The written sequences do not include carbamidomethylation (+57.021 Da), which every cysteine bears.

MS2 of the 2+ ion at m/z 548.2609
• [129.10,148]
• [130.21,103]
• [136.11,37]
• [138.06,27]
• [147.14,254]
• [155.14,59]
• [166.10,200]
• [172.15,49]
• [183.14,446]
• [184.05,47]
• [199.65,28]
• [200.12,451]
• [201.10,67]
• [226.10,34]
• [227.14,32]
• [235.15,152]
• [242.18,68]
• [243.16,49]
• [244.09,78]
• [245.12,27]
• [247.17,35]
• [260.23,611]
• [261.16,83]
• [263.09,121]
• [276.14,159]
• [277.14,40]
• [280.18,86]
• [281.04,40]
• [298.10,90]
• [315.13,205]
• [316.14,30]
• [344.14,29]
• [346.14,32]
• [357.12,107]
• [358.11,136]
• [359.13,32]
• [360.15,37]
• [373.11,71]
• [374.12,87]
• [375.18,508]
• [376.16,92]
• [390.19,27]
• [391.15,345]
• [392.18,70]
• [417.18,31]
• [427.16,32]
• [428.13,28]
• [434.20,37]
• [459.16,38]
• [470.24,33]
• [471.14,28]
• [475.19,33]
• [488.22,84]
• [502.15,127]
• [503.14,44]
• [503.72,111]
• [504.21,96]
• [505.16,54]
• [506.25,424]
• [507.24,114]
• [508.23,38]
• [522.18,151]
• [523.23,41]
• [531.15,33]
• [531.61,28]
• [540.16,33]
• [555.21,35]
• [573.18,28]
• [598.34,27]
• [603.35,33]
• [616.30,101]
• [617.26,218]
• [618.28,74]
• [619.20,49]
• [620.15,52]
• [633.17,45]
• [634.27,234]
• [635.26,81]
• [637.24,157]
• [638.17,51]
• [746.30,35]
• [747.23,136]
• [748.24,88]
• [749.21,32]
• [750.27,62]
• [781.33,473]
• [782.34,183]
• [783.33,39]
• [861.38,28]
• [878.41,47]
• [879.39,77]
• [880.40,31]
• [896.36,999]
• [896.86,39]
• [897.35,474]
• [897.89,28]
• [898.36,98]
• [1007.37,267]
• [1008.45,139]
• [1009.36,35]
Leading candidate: AQDFQMDLK (99%)
Modifications: none | Formula: C47H74N12O16S | Error: +0.5 ppm | Matched intensity: 58% | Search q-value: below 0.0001 | From protein: Trigger factor (tig, Q118P4) | Location: 197-205 | Species: Trichodesmium erythraeum
Annotation:
896.36,y7
260.23,y2
375.18,y3
781.33,y6
200.12,b2
183.14,b2-NH3
506.25,y4
391.15,y6 2+
147.14,y1
634.27,y5
617.26,y5-NH3
315.13,b3
782.34,y6 iso1
129.10,y1-H2O
358.11,y3-NH3
507.24,y4 iso1
357.12,y3-H2O
616.30,y5-H2O
376.16,y3 iso1
298.10,b3-NH3
488.22,y4-H2O
635.26,y5 iso1
879.39,y7-NH3
618.28,y5-NH3 iso1
242.18,y2-H2O
172.15,a2
878.41,y7-H2O
434.20,a4
359.13,y3-NH3 iso1
880.40,y7-NH3 iso1
573.18,b5-NH3

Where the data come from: Organism(s): Trichodesmium erythraeum IMS101. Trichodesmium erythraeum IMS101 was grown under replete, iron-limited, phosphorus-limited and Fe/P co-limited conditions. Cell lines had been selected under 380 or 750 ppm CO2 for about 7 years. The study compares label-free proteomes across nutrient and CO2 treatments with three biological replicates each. Sample details: strain: IMS101. Proteins were digested with trypsin. The data come from Orbitrap Fusion. Fragment tolerance: 0.5 m/z.